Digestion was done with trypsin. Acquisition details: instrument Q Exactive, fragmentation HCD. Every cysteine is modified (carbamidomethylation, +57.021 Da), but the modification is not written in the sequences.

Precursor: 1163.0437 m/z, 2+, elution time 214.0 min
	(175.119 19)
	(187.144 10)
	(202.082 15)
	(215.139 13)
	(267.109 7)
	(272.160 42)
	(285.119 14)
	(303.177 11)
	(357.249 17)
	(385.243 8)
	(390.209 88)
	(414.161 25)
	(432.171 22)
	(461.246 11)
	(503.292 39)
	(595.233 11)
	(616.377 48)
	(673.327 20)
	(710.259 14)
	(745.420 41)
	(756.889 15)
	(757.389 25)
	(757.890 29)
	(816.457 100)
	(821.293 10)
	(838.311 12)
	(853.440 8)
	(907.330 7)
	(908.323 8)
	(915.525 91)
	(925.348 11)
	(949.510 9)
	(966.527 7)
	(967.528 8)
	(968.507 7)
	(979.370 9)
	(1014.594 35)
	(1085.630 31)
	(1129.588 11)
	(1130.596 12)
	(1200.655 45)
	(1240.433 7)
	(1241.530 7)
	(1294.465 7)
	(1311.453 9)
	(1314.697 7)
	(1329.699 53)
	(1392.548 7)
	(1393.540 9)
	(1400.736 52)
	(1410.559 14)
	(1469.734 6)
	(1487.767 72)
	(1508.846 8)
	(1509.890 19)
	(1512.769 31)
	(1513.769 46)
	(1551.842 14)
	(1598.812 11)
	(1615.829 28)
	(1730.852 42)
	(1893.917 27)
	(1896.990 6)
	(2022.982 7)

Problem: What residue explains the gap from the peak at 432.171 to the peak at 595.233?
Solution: Spacing 163.062 -> tyrosine (Y), residue mass 163.063.

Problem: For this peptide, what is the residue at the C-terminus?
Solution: Arginine, symbol R.

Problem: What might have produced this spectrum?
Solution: NSTEYDQSAEDAVVAELISQR
Certainty: 99%

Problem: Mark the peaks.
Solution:
  816.457 y7
  915.525 y8
  390.209 y3
  1487.767 y14
  1329.699 y12
  1400.736 y13
  616.377 y5
  1200.655 y11
  1730.852 y16
  745.420 y6
  503.292 y4
  1014.594 y9
  1085.630 y10
  1615.829 y15
  1893.917 y17
  414.161 b4-H2O
  432.171 b4
  175.119 y1
  202.082 b2
  285.119 b3-H2O
  1410.559 b13
  710.259 b6
  303.177 y2
  1598.812 y15-NH3
  925.348 b8
  595.233 b5
  821.293 b7-NH3
  979.370 b9-NH3
  1393.540 b13-NH3
  908.323 b8-NH3
  1392.548 b13-H2O
  1294.465 b12-NH3